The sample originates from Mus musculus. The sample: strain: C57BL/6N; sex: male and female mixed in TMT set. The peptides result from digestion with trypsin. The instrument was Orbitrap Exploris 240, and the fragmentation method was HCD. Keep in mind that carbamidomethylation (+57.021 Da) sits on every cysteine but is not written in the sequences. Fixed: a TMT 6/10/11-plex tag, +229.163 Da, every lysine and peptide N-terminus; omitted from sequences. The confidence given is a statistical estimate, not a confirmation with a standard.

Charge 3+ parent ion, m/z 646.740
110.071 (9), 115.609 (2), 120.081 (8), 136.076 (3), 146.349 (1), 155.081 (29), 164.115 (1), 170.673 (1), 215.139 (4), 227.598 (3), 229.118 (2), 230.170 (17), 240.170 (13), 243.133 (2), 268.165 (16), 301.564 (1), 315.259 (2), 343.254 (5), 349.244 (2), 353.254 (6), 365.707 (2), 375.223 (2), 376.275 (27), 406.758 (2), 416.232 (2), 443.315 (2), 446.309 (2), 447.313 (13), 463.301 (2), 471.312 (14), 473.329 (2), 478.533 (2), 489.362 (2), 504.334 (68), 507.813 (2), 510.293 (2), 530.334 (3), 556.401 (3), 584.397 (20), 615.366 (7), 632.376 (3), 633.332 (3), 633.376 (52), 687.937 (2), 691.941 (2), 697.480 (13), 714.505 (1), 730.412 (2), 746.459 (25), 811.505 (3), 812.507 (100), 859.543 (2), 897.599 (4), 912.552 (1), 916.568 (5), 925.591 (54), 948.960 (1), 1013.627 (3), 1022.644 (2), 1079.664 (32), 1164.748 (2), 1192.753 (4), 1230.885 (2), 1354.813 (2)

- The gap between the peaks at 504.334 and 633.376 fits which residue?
  Peak-to-peak difference 129.042; matches glutamate (E), residue mass 129.043.

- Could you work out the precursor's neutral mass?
  The neutral mass is 1937.198 Da, from (m/z − 1.00728) × 3.

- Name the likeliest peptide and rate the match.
  IQLLDLPGIIEGAK, probability 99%

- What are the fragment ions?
  * 812.507 = b5
* 504.334 = y3
* 925.591 = b6
* 633.376 = y4
* 1079.664 = b8
* 155.081 = internal PG
* 376.275 = y1
* 746.459 = y5
* 584.397 = b3
* 230.170 = tag ion
* 268.165 = internal LPG
* 471.312 = b2
* 697.480 = b4
* 447.313 = y2
* 615.366 = y4-18
* 343.254 = b1
* 916.568 = y7
* 215.139 = internal IE-28
* 1192.753 = b9
* 897.599 = a6
* 556.401 = a3
* 1013.627 = y8
* 1022.644 = b7
* 510.293 = internal PGIIE
* 229.118 = internal LD
* 243.133 = internal IE
* 315.259 = a1
* 443.315 = a2
* 859.543 = y6
* 1354.813 = y11
* 1164.748 = a9